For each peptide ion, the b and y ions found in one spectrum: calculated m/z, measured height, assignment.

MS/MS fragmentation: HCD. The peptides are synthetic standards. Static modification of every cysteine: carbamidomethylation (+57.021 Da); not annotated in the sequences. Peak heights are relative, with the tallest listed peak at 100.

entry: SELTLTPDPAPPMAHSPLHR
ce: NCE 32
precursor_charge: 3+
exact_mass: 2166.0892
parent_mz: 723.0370
mass_to_charge: [175.119, 217.082, 330.166, 431.214, 522.315, 523.272, 544.298, 571.798, 607.317, 609.347, 645.345, 655.843, 713.356, 746.406, 761.883, 812.407, 817.443, 868.949, 919.473, 948.483, 1045.536, 1142.589, 1213.626, 1310.679, 1425.706]
RelativeIntensity: [8, 24, 8, 8, 8, 10, 2, 100, 5, 10, 3, 34, 4, 7, 18, 10, 4, 2, 2, 3, 15, 33, 2, 7, 2]
assignment: ["y1", "b2", "b3", "b4", "y4", "y9²⁺", "b5", "y10²⁺", "y11²⁺", "y5", "b6", "y12²⁺", "y13²⁺", "y6", "y14²⁺", "y15²⁺", "y7", "y16²⁺", "y17²⁺", "y8", "y9", "y10", "y11", "y12", "y13"]

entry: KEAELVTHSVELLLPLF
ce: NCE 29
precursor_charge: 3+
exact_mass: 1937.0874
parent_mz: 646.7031
mass_to_charge: [166.086, 279.170, 376.223, 489.307, 547.796, 612.317, 668.859, 670.377, 725.401, 781.943, 830.469, 887.011]
RelativeIntensity: [14, 5, 50, 3, 1, 15, 59, 1, 100, 86, 8, 4]
assignment: ["y1", "y2", "y3", "y4", "b10²⁺", "b11²⁺", "b12²⁺", "b6", "b13²⁺", "b14²⁺", "b15²⁺", "b16²⁺"]

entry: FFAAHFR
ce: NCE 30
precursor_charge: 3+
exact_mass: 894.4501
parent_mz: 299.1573
mass_to_charge: [175.119, 230.127, 265.645, 295.144, 301.164, 322.187, 374.698, 459.246, 530.283, 601.320]
RelativeIntensity: [48, 100, 34, 2, 26, 70, 2, 52, 69, 53]
assignment: ["y1", "y3²⁺", "y4²⁺", "b2", "y5²⁺", "y2", "y6²⁺", "y3", "y4", "y5"]

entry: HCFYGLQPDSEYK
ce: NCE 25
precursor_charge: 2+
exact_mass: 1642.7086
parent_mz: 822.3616
mass_to_charge: [147.113, 298.097, 310.176, 445.165, 526.251, 608.229, 738.330, 753.832, 778.334, 906.393, 1036.495, 1118.472, 1199.558, 1334.547, 1346.626, 1497.610, 1506.657]
RelativeIntensity: [13, 80, 14, 28, 24, 21, 100, 26, 22, 59, 41, 19, 38, 18, 67, 16, 40]
assignment: ["y1", "b2", "y2", "b3", "y4", "b4", "y6", "y12²⁺", "b6", "b7", "y9", "b9", "y10", "b11", "y11", "b12", "y12"]

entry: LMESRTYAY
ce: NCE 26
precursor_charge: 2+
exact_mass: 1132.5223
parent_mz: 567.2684
mass_to_charge: [182.081, 245.132, 253.118, 374.174, 441.213, 476.731, 510.726, 617.308, 673.330, 718.355, 760.362, 881.419, 889.405, 952.456, 1020.445]
RelativeIntensity: [28, 18, 16, 3, 2, 4, 4, 3, 3, 4, 19, 20, 100, 35, 28]
assignment: ["y1", "b2", "y2", "b3", "b7²⁺", "b8²⁺", "y8²⁺", "b5", "y5", "b6", "y6", "b7", "y7", "b8", "y8"]

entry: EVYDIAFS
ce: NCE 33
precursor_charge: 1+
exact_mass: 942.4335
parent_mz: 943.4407
mass_to_charge: [229.118, 253.118, 392.182, 507.209, 620.293, 691.330]
RelativeIntensity: [77, 12, 47, 100, 17, 11]
assignment: ["b2", "y2", "b3", "b4", "b5", "b6"]

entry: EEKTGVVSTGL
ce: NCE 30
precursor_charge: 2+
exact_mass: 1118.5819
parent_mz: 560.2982
mass_to_charge: [132.102, 189.123, 259.092, 290.171, 377.203, 387.187, 476.271, 488.235, 494.751, 644.325, 743.393, 830.425, 861.504, 931.473, 988.495]
RelativeIntensity: [57, 100, 8, 44, 21, 4, 10, 4, 3, 14, 21, 12, 10, 7, 11]
assignment: ["y1", "y2", "b2", "y3", "y4", "b3", "y5", "b4", "b10²⁺", "b6", "b7", "b8", "y9", "b9", "b10"]

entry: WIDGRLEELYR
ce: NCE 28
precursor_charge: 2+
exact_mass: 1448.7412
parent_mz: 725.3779
mass_to_charge: [175.119, 300.171, 338.182, 451.266, 518.283, 556.790, 575.796, 580.309, 628.320, 632.338, 709.352, 822.436, 870.447, 999.489, 1112.573, 1275.637]
RelativeIntensity: [18, 3, 2, 14, 100, 2, 7, 10, 3, 1, 2, 6, 6, 9, 4, 7]
assignment: ["y1", "b2", "y2", "y3", "y8²⁺", "b9²⁺", "y9²⁺", "y4", "b5", "y10²⁺", "y5", "y6", "b7", "b8", "b9", "b10"]

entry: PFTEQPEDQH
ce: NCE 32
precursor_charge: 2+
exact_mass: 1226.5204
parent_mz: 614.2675
mass_to_charge: [156.077, 245.128, 284.135, 346.176, 399.162, 475.219, 528.205, 603.277, 625.258, 753.316, 882.359, 944.400, 983.406, 1072.458, 1130.475]
RelativeIntensity: [40, 41, 13, 20, 15, 13, 6, 14, 100, 5, 12, 5, 37, 3, 12]
assignment: ["y1", "b2", "y2", "b3", "y3", "b4", "y4", "b5", "y5", "y6", "y7", "b8", "y8", "b9", "y9"]

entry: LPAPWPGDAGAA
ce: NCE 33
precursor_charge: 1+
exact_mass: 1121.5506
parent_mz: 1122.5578
mass_to_charge: [211.144, 282.181, 379.234, 558.252, 565.313, 744.331, 834.414, 841.384, 912.421, 1009.474]
RelativeIntensity: [10, 4, 7, 100, 9, 8, 5, 13, 4, 15]
assignment: ["b2", "b3", "b4", "y7", "b5", "y8", "b8", "y9", "y10", "y11"]

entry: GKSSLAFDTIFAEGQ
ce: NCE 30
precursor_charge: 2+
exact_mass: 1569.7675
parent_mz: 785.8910
mass_to_charge: [147.076, 186.124, 204.098, 333.140, 360.188, 404.178, 473.272, 544.309, 551.246, 584.306, 691.377, 806.404, 907.452, 1020.536, 1167.604, 1238.642, 1367.684, 1424.706]
RelativeIntensity: [91, 9, 100, 21, 3, 26, 13, 24, 23, 4, 26, 16, 19, 53, 40, 35, 33, 14]
assignment: ["y1", "b2", "y2", "y3", "b4", "y4", "b5", "b6", "y5", "b11²⁺", "b7", "b8", "b9", "b10", "b11", "b12", "b13", "b14"]

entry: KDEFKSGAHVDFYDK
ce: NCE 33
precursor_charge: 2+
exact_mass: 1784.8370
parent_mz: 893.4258
mass_to_charge: [147.113, 244.129, 262.140, 373.172, 425.203, 500.746, 520.240, 550.280, 569.762, 572.271, 607.794, 633.809, 648.335, 681.328, 687.298, 707.344, 735.367, 762.859, 771.865, 786.367, 792.389, 820.373, 829.378, 863.426, 923.426, 994.463, 1000.485, 1051.484, 1099.553, 1138.516, 1214.580, 1266.611, 1361.648, 1413.680]
RelativeIntensity: [46, 58, 100, 31, 61, 12, 26, 9, 3, 61, 41, 7, 34, 16, 49, 7, 7, 16, 9, 22, 4, 23, 14, 12, 22, 7, 14, 16, 11, 39, 14, 14, 4, 3]
assignment: ["y1", "b2", "y2", "b3", "y3", "b9²⁺", "b4", "b10²⁺", "y10²⁺", "y4", "b11²⁺", "y11²⁺", "b5", "b12²⁺", "y5", "y12²⁺", "b6", "b13²⁺", "y13²⁺", "y6", "b7", "b14²⁺", "y14²⁺", "b8", "y7", "y8", "b9", "y9", "b10", "y10", "b11", "y11", "b12", "y12"]

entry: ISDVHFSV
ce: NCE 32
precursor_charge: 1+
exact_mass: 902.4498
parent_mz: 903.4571
mass_to_charge: [201.123, 205.118, 316.150, 352.187, 415.219, 489.246, 552.278, 588.314, 699.346, 703.341, 786.378, 790.373]
RelativeIntensity: [3, 3, 28, 1, 10, 59, 100, 14, 54, 4, 17, 3]
assignment: ["b2", "y2", "b3", "y3", "b4", "y4", "b5", "y5", "b6", "y6", "b7", "y7"]